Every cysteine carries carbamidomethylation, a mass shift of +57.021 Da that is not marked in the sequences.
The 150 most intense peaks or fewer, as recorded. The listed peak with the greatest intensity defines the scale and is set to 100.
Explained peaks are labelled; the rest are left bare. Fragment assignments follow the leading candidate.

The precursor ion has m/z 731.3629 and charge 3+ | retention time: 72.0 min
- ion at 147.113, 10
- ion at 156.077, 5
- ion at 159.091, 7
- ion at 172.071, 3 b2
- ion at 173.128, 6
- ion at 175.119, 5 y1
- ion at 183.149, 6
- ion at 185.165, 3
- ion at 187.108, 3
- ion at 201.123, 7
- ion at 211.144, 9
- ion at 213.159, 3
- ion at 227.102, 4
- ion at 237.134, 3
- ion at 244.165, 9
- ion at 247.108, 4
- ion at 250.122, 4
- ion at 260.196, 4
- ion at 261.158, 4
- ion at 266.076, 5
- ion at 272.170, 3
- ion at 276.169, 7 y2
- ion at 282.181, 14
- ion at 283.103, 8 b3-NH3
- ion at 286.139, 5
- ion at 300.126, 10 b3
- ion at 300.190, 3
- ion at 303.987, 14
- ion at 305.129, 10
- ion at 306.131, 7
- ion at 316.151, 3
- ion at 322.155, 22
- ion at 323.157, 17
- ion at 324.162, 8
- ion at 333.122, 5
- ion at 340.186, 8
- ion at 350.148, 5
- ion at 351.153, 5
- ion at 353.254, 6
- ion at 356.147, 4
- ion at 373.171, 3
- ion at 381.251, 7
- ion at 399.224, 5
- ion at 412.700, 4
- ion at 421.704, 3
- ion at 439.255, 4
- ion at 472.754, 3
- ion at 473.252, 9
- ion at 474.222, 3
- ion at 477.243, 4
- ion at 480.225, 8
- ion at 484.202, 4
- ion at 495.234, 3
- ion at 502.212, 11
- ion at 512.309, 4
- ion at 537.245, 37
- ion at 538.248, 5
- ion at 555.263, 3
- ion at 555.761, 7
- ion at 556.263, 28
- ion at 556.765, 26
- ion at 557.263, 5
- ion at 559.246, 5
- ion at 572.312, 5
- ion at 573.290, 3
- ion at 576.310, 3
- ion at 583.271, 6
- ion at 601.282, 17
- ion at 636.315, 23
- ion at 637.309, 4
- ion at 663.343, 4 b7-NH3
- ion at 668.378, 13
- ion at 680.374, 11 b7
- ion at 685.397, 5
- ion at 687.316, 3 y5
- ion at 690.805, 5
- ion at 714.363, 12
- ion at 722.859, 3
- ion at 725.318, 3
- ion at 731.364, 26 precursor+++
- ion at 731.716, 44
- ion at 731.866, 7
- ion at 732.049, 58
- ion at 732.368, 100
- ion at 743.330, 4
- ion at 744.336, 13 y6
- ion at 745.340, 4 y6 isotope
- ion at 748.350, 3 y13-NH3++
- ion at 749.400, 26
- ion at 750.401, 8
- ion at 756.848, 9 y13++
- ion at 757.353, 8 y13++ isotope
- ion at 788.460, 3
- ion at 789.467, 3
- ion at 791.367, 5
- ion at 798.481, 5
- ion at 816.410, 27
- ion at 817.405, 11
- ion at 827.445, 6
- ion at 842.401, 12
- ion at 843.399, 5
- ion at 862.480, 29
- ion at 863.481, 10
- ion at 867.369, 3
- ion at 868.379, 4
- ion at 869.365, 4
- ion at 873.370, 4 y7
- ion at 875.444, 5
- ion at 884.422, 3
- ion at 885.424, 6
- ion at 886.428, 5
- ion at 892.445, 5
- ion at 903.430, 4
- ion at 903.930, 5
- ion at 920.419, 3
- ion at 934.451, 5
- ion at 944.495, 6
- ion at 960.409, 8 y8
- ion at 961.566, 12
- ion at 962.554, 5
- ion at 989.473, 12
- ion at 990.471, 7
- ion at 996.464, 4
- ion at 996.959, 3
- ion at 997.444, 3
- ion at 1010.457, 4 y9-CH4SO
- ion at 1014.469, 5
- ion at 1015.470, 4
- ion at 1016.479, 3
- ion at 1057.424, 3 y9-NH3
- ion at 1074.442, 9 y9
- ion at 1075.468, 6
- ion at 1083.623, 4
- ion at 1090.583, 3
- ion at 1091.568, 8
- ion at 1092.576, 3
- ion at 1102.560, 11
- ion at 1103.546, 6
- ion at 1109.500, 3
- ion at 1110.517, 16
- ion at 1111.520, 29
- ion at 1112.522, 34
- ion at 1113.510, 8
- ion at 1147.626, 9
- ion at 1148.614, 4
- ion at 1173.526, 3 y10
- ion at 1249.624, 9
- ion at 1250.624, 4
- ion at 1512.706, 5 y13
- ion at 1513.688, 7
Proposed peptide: NGQPLAVPLEVNSEGYM[Oxidation]TTR
Confidence: strong, 90%
Molecular formula: C93H150N26O33S
Error: +4.1 ppm
Explained intensity: 11%
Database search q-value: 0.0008
Observed mass: 2191.067 Da
Order taken from the database: N1-G2, P4-V7, P8-E10, Y16-T18
Further peaks fit a co-eluting peptide: SDIGEVILVGGM[Oxidation]TR [z=2] - b3 316.15, b4 373.17, y4 480.23, b5 502.21, y5 537.25, b6 601.28, y6 636.32, b7 714.36, y7 749.40, b8 827.45, y8 862.48

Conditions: Derived from Bos taurus. Protein digestion was performed with trypsin. Precursors were fragmented using HCD; instrument: Q Exactive.